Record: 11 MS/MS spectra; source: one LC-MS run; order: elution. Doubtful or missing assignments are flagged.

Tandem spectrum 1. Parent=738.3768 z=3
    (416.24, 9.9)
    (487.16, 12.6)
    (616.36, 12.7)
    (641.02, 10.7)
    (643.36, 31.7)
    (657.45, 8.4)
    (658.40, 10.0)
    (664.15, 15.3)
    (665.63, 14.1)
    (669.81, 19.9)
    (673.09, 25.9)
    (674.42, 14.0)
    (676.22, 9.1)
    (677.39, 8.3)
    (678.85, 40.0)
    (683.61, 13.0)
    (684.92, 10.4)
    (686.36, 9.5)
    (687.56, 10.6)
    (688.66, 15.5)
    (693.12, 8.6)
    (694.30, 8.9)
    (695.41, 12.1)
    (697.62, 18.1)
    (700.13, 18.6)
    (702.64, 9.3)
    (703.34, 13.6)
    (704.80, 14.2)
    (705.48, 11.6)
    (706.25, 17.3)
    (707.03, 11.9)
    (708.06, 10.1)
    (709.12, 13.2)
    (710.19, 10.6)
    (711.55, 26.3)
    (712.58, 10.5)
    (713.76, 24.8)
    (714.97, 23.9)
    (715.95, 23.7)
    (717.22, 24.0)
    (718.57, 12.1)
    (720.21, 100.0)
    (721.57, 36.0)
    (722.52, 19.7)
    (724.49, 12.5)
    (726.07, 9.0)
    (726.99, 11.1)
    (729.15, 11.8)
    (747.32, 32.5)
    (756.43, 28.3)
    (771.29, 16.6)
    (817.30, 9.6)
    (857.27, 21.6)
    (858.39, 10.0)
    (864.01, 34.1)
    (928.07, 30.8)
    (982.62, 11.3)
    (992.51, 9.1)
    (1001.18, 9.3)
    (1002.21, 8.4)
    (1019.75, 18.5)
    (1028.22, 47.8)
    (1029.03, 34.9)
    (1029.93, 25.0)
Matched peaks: y4 (643.36) | y6 (771.29) | y12(2+) (678.85) | y16(2+) (864.01) | y18(2+) (928.07) | b2 (416.24) | b3 (487.16) | b7 (857.27) | b12(2+) (664.15) | b13(2+) (721.57) | b7 13C (858.39)
Top hit: (tmt)-EGAP(ox)GAEGSP(ox)GRDGAP(ox)GPK(tmt)
Confidence in the match: doubtful

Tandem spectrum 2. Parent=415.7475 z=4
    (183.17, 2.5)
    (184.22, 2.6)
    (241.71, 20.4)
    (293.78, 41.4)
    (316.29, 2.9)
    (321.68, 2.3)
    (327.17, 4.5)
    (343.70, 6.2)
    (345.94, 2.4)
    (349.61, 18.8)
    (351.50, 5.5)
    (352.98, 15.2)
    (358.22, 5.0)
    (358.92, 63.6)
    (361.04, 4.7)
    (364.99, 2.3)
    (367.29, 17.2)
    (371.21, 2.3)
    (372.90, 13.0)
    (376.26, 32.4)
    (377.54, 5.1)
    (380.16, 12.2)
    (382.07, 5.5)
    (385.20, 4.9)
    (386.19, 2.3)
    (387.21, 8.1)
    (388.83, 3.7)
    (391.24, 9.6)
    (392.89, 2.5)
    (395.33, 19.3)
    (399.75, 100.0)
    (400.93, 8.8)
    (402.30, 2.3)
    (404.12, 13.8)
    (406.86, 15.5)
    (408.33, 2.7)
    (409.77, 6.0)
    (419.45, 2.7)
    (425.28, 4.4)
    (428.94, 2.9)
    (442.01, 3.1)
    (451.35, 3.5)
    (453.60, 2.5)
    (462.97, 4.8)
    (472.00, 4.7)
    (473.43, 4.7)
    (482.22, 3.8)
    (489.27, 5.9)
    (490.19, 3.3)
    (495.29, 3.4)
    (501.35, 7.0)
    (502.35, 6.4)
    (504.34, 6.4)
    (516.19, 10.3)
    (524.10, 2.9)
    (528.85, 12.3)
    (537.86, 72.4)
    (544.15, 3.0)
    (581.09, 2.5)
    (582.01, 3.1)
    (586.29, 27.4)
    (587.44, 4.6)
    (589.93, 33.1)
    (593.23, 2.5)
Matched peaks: y1 (376.26) | y2 (489.27) | y3(2+) (293.78) | y8(2+) (589.93) | b1 (367.29) | b2 (482.22) | b2(2+) (241.71) | b7(2+) (537.86) | b7(3+) (358.92) | b7-H2O(2+) (528.85) | y3 or b8(2+) (586.29)
Top hit: (tmt)-HN(deam)NRPPQPLK(tmt)
Confidence in the match: fairly confident
Not ruled out: (tmt)-HNN(deam)RPPQPLK(tmt) [doubtful]
The fragments leave the site open.

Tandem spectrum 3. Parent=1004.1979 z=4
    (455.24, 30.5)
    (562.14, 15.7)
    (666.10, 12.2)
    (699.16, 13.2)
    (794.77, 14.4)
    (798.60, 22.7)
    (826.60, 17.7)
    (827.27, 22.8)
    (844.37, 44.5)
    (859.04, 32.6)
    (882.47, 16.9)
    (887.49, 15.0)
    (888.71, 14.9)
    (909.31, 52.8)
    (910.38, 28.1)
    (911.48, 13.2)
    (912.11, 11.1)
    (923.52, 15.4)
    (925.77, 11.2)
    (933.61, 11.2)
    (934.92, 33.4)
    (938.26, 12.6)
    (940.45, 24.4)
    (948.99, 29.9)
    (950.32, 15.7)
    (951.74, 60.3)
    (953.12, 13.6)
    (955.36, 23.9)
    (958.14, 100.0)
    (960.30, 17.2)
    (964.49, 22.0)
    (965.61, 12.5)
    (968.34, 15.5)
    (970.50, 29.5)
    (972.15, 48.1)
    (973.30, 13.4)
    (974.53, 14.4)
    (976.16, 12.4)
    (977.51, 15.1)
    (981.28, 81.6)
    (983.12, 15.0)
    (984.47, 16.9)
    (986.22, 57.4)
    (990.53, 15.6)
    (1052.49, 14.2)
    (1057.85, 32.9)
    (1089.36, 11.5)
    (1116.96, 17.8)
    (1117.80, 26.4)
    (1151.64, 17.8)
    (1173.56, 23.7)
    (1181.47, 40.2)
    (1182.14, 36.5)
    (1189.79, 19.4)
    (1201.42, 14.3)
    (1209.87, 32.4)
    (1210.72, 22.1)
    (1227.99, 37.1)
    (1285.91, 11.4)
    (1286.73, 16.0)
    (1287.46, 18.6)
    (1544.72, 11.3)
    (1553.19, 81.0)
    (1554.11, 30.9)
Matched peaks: y5 (562.14) | y8 (909.31) | y8(2+) (455.24) | y16(2+) (798.60) | y28(3+) (1057.85) | b6 (844.37) | b8(2+) (666.10) | b11(2+) (859.04) | b12(2+) (887.49) | b13(2+) (951.74) | b15(2+) (1052.49) | b16(2+) (1116.96) | b17(2+) (1181.47) | b18(2+) (1209.87) | b20(2+) (1287.46) | b26(2+) (1553.19) | b29(3+) (1151.64) | b30(3+) (1189.79) | b31(3+) (1227.99) | y20-H2O(2+) (990.53) | y6 or y21-H2O(3+) (699.16) | y8 13C (910.38)
Top hit: (tmt)-GESPEDK(tmt)EQEEGQN(deam)SEEGPGGGSSEDPLHNDSAR
Confidence in the match: tentative
Not ruled out: (tmt)-GESPEDK(tmt)EQEEGQ(deam)NSEEGPGGGSSEDPLHNDSAR [doubtful]; (tmt)-GESPEDK(tmt)EQ(deam)EEGQNSEEGPGGGSSEDPLHNDSAR [doubtful]
The fragments leave the site open.

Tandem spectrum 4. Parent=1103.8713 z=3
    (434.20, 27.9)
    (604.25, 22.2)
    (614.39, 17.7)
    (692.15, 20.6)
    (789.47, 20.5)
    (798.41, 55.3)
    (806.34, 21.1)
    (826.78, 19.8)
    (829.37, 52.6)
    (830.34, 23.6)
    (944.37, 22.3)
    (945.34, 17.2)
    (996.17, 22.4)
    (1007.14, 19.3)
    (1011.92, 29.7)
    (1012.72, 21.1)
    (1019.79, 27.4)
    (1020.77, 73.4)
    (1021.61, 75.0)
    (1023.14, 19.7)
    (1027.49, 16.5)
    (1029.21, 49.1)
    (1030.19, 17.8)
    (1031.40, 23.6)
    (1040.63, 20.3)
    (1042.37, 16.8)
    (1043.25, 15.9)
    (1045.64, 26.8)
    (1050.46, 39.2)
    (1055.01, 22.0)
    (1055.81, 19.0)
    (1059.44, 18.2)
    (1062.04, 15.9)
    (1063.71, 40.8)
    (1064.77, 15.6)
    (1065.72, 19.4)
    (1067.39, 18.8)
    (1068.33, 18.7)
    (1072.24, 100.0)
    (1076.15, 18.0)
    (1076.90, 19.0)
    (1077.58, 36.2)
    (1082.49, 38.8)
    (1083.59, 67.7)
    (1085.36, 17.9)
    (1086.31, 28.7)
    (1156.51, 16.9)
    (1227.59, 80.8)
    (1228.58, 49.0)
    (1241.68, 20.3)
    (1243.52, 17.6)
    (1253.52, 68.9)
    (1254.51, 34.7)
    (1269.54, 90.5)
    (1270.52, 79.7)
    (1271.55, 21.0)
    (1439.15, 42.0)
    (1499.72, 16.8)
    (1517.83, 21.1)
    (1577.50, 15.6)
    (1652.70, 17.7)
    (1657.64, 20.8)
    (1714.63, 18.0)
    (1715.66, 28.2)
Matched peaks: y6 (692.15) | y8 (944.37) | y11 (1227.59) | y11(2+) (614.39) | y15(2+) (798.41) | y16 (1652.70) | y16(2+) (826.78) | y20(2+) (1029.21) | y21(2+) (1085.36) | y29(2+) (1439.15) | b2 (434.20) | b4 (604.25) | b9 (1083.59) | b11 (1253.52) | b15 (1657.64) | b16 (1714.63) | b20(2+) (1042.37) | b29(2+) (1517.83) | y7 or b15(2+) (829.37) | y8 13C (945.34) | y11 13C (1228.58) | b11 13C (1254.51)
Top hit: (tmt)-GFP(ox)GPP(ox)GPDGLP(ox)GSM(ox)GPP(ox)GTPSVDHGFLVTR
Confidence in the match: doubtful
Not ruled out: (tmt)-GFP(ox)GP(ox)P(ox)GPDGLP(ox)GSMGPP(ox)GTPSVDHGFLVTR [doubtful]; (tmt)-GFP(ox)GPP(ox)GP(ox)DGLP(ox)GSMGPP(ox)GTPSVDHGFLVTR [doubtful]
The fragments leave the site open.

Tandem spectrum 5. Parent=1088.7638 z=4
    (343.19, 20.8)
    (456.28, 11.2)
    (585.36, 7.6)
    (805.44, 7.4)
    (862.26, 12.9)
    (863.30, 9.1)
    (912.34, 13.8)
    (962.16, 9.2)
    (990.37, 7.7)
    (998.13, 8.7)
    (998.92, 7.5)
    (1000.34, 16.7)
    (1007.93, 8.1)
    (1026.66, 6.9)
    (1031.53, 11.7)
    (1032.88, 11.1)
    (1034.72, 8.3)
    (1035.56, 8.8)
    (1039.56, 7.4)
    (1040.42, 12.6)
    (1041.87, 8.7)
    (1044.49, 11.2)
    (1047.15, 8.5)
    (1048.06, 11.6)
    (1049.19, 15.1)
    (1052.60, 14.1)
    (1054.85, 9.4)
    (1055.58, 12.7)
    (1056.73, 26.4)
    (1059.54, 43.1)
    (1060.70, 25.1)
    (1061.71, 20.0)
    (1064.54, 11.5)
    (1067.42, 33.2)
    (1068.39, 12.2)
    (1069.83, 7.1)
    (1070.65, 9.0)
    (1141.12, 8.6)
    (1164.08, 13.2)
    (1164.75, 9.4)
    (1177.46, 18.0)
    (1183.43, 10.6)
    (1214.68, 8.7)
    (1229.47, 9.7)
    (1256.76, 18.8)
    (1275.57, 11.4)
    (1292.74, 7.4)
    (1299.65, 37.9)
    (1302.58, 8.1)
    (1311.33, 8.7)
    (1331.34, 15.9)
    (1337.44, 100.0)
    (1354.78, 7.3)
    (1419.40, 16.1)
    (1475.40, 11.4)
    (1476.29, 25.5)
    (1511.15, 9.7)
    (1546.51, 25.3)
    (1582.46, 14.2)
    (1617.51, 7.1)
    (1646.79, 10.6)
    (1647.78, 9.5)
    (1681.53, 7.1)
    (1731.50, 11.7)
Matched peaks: y3 (343.19) | y5 (585.36) | y7 (805.44) | y8 (862.26) | y9 (990.37) | y26(2+) (1311.33) | y32(2+) (1646.79) | y37(3+) (1299.65) | b6 (912.34) | b7 (1059.54) | b17(2+) (1035.56) | b25(2+) (1475.40) | b26(2+) (1511.15) | b27(2+) (1546.51) | b29(2+) (1617.51) | b30(2+) (1681.53) | a7 (1031.53) | y4 or b2 (456.28) | y8 13C (863.30) | b7 13C (1060.70)
Top hit: (tmt)-EPLDDLFPNDDDDPGQGIQQQHSSAAAAAQQGGYEIPAR as its M+1 isotope
Confidence in the match: fairly confident

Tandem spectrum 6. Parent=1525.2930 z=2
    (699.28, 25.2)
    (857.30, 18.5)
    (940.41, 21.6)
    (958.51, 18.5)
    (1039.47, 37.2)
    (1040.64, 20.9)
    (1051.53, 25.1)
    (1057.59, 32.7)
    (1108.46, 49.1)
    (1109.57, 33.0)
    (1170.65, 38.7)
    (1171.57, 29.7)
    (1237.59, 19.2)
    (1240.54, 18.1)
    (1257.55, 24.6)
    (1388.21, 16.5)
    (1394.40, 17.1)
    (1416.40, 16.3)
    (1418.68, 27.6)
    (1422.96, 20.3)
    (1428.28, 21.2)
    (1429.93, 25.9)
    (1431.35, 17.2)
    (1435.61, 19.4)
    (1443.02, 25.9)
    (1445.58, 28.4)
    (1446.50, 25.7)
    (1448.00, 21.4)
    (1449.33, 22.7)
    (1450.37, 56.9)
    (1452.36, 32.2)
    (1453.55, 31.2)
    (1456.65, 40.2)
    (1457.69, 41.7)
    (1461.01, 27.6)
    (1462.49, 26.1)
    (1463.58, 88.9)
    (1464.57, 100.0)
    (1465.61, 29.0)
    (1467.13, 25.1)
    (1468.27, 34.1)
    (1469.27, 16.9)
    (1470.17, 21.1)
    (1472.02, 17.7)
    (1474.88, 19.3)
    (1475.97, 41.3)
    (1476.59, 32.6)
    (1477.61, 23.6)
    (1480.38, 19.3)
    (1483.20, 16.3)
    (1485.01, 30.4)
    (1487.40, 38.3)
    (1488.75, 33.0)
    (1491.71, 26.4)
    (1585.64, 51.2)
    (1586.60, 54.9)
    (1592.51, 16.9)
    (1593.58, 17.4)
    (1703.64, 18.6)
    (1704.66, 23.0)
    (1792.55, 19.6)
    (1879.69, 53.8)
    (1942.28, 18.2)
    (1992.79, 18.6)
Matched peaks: y7 (1051.53) | y8 (1108.46) | y9 (1237.59) | y11 (1463.58) | y12 (1592.51) | b5 (699.28) | b7 (857.30) | b8 (958.51) | b9 (1057.59) | b10 (1170.65) | b11 (1257.55) | b13 (1456.65) | b14 (1585.64) | y11-H2O (1445.58) | y13-NH3 (1703.64) | b8-H2O (940.41) | b9-H2O (1039.47) | b9-H2O 13C (1040.64) | y8 13C (1109.57) | b10 13C (1171.57) | y11-H2O 13C (1446.50) | b13 13C (1457.69) | y11 13C (1464.57) | b14 13C (1586.60) | y12 13C (1593.58) | y13-NH3 13C (1704.66)
Top hit: (tmt)-LLGADSATVLSAQEPEEGPASQEYK(tmt) as its M+1 isotope
Confidence in the match: leaning
Not ruled out: (tmt)-LLGADSATVLSAQ(deam)EPEEGPASQEYK(tmt) [doubtful]
The extra dalton could be deamidation or an isotope peak.

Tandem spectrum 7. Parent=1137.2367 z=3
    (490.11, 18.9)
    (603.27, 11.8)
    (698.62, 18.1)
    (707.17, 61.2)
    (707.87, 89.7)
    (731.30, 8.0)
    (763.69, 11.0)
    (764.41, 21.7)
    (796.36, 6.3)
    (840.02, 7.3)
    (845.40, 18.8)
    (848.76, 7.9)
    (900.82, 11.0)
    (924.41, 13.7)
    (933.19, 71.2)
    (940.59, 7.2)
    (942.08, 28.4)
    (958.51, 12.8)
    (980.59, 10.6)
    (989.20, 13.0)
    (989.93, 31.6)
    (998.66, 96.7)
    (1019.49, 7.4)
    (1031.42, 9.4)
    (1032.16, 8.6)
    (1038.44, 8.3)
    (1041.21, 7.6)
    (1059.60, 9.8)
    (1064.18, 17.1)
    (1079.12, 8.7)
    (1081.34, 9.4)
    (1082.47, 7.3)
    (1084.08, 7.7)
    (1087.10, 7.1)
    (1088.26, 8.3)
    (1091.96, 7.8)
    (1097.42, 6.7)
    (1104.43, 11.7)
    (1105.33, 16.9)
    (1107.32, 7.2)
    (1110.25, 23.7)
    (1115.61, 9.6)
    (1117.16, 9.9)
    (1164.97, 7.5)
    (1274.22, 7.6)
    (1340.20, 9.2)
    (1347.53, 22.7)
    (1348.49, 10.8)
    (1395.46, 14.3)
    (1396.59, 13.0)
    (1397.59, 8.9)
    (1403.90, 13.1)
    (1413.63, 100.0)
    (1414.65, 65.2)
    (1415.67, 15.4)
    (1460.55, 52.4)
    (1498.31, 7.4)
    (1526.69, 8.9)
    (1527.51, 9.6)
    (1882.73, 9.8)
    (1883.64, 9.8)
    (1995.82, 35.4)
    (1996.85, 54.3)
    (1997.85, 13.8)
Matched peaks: y2 (490.11) | y3 (603.27) | y4 (731.30) | y5 (845.40) | y6 (958.51) | y7 (1059.60) | y10 (1413.63) | y10(2+) (707.87) | y11 (1526.69) | y13(2+) (900.82) | y15(2+) (1031.42) | y16(2+) (1081.34) | b8 (1019.49) | b11 (1347.53) | b14(2+) (848.76) | b15 (1882.73) | b15(2+) (942.08) | b16 (1995.82) | b16(2+) (998.66) | b23(2+) (1403.90) | b24(2+) (1460.55) | y6-H2O (940.59) | b13-H2O(2+) (796.36) | b14-H2O(2+) (840.02) | b15-H2O(2+) (933.19) | b16-H2O(2+) or b16-NH3(2+) (989.93) | b11 13C (1348.49) | y10 13C (1414.65) | y11 13C (1527.51) | b15 13C (1883.64)
Top hit: (tmt)-VETGTSSQNDVDM(ox)SWIPQETLNQINK(tmt) as its M+1 isotope
Confidence in the match: leaning
Not ruled out: (tmt)-VETGTSSQNDVDM(ox)SWIPQ(deam)ETLNQINK(tmt) [doubtful]

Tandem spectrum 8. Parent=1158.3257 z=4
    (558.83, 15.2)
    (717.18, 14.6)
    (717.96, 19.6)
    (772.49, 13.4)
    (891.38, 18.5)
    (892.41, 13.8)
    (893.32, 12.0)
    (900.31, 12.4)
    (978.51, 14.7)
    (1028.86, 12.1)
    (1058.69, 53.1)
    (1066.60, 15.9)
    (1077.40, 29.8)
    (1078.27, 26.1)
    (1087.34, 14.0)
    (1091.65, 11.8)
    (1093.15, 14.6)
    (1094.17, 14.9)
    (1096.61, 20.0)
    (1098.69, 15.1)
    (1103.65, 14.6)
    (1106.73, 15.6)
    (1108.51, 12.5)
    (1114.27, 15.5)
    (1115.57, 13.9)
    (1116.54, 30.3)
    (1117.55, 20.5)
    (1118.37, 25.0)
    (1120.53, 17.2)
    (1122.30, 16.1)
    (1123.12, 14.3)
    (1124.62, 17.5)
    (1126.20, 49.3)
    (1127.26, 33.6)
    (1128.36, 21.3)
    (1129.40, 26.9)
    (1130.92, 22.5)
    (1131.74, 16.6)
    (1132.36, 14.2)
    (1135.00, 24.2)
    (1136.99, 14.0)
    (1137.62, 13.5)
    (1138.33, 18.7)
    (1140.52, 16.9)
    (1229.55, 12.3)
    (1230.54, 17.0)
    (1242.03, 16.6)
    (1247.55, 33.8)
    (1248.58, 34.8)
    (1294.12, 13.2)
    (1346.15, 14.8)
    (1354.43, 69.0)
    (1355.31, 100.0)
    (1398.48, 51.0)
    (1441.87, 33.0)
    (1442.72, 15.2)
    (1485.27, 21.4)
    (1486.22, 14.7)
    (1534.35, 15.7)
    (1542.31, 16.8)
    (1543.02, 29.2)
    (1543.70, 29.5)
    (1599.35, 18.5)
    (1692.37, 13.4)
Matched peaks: y8 (891.38) | y19(2+) (1077.40) | y20(2+) (1126.20) | y24(2+) (1354.43) | y28(2+) (1542.31) | b5 (772.49) | b6 (900.31) | b9 (1247.55) | b8-H2O (1116.54) | b9-H2O (1229.55) | y28(3+) or y18(2+) (1028.86) | b8-H2O 13C (1117.55)
Top hit: (tmt)-VQADEQFSIWLDSSSPEQTVPHLWSEENPATPIGQAIHR as its M+1 isotope
Confidence in the match: leaning
Not ruled out: (tmt)-VQADEQFSIWLDSSSPEQTVPHLWSEEN(deam)PATPIGQAIHR [doubtful]; (tmt)-VQADEQFSIWLDSSSPEQTVPHLWSEENPATPIGQ(deam)AIHR [doubtful]

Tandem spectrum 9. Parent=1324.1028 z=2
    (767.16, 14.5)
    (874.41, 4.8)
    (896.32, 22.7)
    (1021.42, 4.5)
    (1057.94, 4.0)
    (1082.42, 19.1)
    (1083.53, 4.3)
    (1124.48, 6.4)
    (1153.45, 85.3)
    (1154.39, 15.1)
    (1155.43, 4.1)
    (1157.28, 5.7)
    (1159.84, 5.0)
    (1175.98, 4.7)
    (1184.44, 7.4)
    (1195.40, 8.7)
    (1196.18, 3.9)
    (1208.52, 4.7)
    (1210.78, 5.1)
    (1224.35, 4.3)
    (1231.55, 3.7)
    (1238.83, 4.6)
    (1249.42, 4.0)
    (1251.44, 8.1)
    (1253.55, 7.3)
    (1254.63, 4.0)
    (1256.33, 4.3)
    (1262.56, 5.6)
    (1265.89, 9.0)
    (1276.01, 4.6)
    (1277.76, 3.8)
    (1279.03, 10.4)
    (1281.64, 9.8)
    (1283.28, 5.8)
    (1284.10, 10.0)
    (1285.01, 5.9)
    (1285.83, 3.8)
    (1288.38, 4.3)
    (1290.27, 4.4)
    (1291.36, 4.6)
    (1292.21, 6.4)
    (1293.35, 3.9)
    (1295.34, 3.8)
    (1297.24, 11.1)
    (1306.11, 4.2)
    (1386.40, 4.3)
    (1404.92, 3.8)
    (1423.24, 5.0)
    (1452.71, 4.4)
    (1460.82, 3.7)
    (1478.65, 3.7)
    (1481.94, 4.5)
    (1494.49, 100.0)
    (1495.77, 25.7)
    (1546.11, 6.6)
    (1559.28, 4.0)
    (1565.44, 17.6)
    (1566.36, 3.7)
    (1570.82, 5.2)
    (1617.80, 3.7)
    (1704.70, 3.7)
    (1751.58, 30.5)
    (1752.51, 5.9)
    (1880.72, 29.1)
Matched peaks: y6 (767.16) | y7 (896.32) | y8 (1082.42) | y9 (1153.45) | y12 (1452.71) | b7 (1124.48) | b8 (1195.40) | b11 (1494.49) | b12 (1565.44) | b13 (1751.58) | b14 (1880.72) | y10-NH3 (1249.42) | y8 13C (1083.53) | y9 13C (1154.39) | b12 13C (1566.36) | b13 13C (1752.51)
Top hit: (tmt)-SEQEEYEAEGIAWEPVQYFN
Confidence in the match: fairly confident

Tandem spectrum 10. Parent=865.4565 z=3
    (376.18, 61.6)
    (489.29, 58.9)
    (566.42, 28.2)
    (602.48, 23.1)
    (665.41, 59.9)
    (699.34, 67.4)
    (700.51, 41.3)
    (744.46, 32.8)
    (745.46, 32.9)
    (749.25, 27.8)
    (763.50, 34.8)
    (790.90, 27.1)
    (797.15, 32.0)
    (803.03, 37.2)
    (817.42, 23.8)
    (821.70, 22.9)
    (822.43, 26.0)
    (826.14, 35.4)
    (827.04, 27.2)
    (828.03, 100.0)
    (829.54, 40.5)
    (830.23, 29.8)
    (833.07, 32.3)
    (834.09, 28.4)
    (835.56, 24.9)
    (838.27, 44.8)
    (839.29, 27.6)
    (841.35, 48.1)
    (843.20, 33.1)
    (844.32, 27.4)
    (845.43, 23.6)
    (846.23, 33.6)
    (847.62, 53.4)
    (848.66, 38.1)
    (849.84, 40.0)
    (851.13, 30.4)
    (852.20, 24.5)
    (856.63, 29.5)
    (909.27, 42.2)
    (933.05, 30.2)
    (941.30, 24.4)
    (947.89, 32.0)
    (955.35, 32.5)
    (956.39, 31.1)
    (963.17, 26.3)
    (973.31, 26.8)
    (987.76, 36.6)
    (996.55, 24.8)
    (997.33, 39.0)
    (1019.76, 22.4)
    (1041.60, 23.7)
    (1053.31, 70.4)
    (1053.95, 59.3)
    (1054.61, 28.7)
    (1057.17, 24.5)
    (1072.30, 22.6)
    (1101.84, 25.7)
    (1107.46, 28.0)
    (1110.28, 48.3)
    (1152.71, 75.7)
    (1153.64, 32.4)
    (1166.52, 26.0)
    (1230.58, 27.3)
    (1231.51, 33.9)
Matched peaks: nothing assigned
Top hit: no reliable match

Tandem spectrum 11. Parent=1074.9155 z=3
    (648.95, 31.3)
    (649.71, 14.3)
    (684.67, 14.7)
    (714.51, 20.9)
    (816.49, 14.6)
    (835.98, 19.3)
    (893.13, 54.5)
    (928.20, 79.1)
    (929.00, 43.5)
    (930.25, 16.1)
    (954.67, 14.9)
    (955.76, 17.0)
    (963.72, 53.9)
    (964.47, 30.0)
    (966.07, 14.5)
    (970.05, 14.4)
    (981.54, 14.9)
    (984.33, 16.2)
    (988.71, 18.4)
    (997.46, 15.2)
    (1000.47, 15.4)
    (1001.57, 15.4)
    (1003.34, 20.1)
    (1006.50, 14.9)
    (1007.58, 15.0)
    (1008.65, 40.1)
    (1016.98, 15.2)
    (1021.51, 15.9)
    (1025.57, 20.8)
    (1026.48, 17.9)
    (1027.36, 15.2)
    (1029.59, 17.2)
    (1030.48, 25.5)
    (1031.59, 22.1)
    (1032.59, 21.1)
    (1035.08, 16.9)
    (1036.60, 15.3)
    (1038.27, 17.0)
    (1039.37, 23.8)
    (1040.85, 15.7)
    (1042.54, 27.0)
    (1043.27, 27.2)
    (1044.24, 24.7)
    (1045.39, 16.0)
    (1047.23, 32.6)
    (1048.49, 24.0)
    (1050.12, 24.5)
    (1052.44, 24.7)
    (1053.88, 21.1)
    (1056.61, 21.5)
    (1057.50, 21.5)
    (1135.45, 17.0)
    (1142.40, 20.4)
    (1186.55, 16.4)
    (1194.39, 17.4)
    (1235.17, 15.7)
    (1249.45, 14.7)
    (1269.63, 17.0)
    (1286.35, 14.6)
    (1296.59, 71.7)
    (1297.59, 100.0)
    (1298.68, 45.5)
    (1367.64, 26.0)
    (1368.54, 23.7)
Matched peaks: y9 (1142.40) | y11 (1296.59) | y11(2+) (648.95) | y12 (1367.64) | b5 (816.49) | b8 (1186.55) | b14(2+) (835.98) | b16(2+) (928.20) | b17(2+) (963.72) | y12 13C (1368.54)
Top hit: (tmt)-SWSLLEQLGLAGADLAAPGVQQQLELER as its M+1 isotope
Confidence in the match: tentative

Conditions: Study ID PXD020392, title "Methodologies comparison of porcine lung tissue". Species sampled: Sus scrofa domesticus. The study compares lung proteomes of control pigs and pigs that breathed hydrogen sulfide, using this as a test case for MS2, SPS-MS3 and real-time-search MS3 acquisition of TMT-labelled peptides. All conditions are pooled in one TMT 11-plex, so each run holds a mix of control and H2S samples and differs only in acquisition method. Sample details: material: lung tissue; tmt mix: control and hydrogen sulfide inhalation lung samples; fraction: fraction 4. Cleavage enzyme: trypsin. Fragmentation: CID; instrument: Orbitrap Fusion Lumos. Expect fragment mass errors of up to 0.5 m/z.